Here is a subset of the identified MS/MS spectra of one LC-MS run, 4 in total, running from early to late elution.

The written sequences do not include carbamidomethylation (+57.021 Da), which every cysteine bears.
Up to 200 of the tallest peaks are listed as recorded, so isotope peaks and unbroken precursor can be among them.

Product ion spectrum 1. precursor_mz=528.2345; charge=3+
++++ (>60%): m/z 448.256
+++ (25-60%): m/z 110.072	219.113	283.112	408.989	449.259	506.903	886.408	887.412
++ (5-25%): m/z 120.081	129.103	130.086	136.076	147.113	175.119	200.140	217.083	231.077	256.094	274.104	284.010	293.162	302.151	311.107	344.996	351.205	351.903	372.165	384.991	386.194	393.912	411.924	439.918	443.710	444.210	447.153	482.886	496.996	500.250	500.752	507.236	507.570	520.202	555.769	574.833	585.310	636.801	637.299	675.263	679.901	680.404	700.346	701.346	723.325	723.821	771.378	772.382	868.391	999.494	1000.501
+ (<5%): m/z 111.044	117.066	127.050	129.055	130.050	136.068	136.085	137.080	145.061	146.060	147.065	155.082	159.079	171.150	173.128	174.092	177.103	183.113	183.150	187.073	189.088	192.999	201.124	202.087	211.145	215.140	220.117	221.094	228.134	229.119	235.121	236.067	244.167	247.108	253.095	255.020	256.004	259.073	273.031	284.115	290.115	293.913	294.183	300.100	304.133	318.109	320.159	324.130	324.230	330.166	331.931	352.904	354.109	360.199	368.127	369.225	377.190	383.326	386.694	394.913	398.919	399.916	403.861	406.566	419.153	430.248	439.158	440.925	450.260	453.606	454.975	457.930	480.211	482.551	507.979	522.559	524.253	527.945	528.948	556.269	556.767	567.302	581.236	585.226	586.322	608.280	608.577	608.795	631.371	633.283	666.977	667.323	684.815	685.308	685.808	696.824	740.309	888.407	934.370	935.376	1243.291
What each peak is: y1 = 147.113; y2 = 294.183; y3 = 351.205; y4 = 448.256; y5 = 585.310; y5++ = 293.162; y6 = 700.346; y7 = 771.378; y7++ = 386.194; y8 = 886.408; y8++ = 443.710; y9 = 999.494; y9++ = 500.250; y11++ = 608.280; y12++ = 636.801; b2 = 311.107; b3 = 368.127; y1-H2O = 129.103; y1-NH3 = 130.086; y4-H2O = 430.248; y7-H2O++ = 377.190; y8-H2O = 868.391; y10-H2O++ = 555.769; b2-CH4SO = 247.108; b3-CH4SO = 304.133; b5-CH4SO = 520.202; a2 = 283.112; precursor-CH4SO+++ = 506.903; precursor-NH3+++ = 522.559; internal GS-CO = 117.066; internal GS-H2O = 127.050; internal GS = 145.061; internal PG = 155.082; internal DA-CO = 159.079; internal DA = 187.073; internal SE-CO = 189.088; internal LD-CO = 201.124; internal SE = 217.083; internal YG = 221.094; internal LD = 229.119; internal HP = 235.121; internal DH = 253.095; internal GSE-H2O = 256.094; internal GSE = 274.104; internal PGF = 302.151; internal ADH = 324.130; internal SEL = 330.166; internal DADH = 439.158; H immonium = 110.072; F immonium = 120.081; Y immonium = 136.076; Y immonium M+1 = 137.080; a2 M+1 = 284.115; y7++ M+1 = 386.694; y8++ M+1 = 444.210; y4 M+1 = 449.259; y4 M+2 = 450.260; y9++ M+1 = 500.752; precursor-CH4SO+++ M+1 = 507.236; precursor-CH4SO+++ M+2 = 507.570; y10-H2O++ M+1 = 556.269; y10-H2O++ M+2 = 556.767; y12++ M+1 = 637.299; y6 M+1 = 701.346; y7 M+1 = 772.382; y8 M+1 = 887.412; y9 M+1 = 1000.501
ID: M[Oxidation]YGSELDADHPGFK, 99%
Calculated monoisotopic mass: 1581.6770 Da
Order not shown by the fragments: M1-Y2, S4-E5

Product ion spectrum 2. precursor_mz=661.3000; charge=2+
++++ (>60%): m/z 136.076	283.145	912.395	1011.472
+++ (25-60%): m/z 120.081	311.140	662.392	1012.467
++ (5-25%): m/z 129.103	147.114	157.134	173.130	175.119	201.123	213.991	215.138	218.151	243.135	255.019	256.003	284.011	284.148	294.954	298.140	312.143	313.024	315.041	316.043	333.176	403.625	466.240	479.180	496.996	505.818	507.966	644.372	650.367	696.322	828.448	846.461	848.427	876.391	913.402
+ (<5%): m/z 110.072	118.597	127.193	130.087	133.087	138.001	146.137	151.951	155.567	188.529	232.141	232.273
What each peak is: y1 = 147.114; y2 = 218.151; y3 = 333.176; y6 = 696.322; y8 = 912.395; y9 = 1011.472; b2 = 311.140; y1-H2O = 129.103; y1-NH3 = 130.087; y2-NH3 = 201.123; a2 = 283.145; internal SFED = 479.180; F immonium = 120.081; Y immonium = 136.076; a2 M+1 = 284.148; b2 M+1 = 312.143; y8 M+1 = 913.402; y9 M+1 = 1012.467
ID: YFVSESFEDAK, 99%
Calculated monoisotopic mass: 1320.5874 Da
Order not shown by the fragments: Y1-F2, S4-E5, S6-E8

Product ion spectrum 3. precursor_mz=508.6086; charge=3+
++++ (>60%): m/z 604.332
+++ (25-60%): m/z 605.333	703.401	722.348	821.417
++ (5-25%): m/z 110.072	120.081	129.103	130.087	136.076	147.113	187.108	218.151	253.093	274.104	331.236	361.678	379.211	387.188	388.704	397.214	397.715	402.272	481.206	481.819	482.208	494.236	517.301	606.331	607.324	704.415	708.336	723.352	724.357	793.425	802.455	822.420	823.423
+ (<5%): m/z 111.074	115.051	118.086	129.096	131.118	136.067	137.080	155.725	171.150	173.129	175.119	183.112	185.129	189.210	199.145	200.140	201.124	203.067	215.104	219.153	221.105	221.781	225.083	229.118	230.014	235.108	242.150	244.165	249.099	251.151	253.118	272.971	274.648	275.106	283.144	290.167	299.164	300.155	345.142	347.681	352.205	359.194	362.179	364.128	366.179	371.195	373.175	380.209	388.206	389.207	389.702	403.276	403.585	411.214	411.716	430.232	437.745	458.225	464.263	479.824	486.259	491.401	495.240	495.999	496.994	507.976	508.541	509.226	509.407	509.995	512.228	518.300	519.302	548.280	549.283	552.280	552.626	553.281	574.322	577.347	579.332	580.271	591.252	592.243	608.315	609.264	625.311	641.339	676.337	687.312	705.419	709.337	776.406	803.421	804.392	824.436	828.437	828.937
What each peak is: y1 = 147.113; y2 = 218.151; y3 = 331.236; y4 = 402.272; y5 = 517.301; y6 = 604.332; y7 = 703.401; y7++ = 352.205; b2 = 242.150; b3 = 379.211; b4 = 494.236; b5 = 607.324; b6 = 722.348; b6++ = 361.678; b7 = 821.417; b7++ = 411.214; y1-H2O = 129.103; y1-NH3 = 130.087; y2-H2O = 200.140; y2-NH3 = 201.124; b7-NH3 = 804.392; a7 = 793.425; internal VV-CO = 171.150; internal AL = 185.129; internal VS = 187.108; internal VV = 199.145; internal SD = 203.067; internal DV = 215.104; internal DL = 229.118; internal HD = 253.093; internal SDA = 274.104; internal DAL = 300.155; internal HDL = 366.179; internal DALA = 371.195; internal VSDA = 373.175; internal SDAL = 387.188; internal HDLD = 481.206; H immonium = 110.072; H immonium M+1 = 111.074; y2 M+1 = 219.153; internal SDA M+1 = 275.106; b6++ M+1 = 362.179; y4 M+1 = 403.276; b7++ M+1 = 411.716; internal HDLD M+1 = 482.208; b4 M+1 = 495.240; y5 M+1 = 518.300; y5 M+2 = 519.302; y6 M+1 = 605.333; y6 M+2 = 606.331; b6 M+1 = 723.352; b6 M+2 = 724.357; b7 M+1 = 822.420; b7 M+2 = 823.423
ID: LQHDLDVVSDALAK, 99%
Calculated monoisotopic mass: 1522.7991 Da
Order not shown by the fragments: L1-Q2

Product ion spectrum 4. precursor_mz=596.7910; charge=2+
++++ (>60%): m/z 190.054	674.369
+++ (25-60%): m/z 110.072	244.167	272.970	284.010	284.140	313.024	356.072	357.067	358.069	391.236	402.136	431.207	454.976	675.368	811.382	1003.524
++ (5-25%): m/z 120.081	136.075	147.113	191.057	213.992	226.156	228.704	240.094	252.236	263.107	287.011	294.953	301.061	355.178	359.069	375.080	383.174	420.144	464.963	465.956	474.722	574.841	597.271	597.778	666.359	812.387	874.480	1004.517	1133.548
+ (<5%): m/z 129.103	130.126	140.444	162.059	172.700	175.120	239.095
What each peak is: y1 = 147.113; y2 = 244.167; y3 = 391.236; y5 = 674.369; y7 = 874.480; y8 = 1003.524; b1 = 190.054; b3 = 420.144; y1-H2O = 129.103; y2-H2O = 226.156; b3-H2O = 402.136; a1 = 162.059; internal PW = 284.140; internal PWF = 431.207; F immonium = 120.081; b1 M+1 = 191.057; y5 M+1 = 675.368
ID: [Acetyl]-M[Oxidation]ETVPWFPK, 99%
Calculated monoisotopic mass: 1191.5634 Da
Order not shown by the fragments: P5-W6

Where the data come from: Species sampled: Homo sapiens. The data were collected using HCD fragmentation.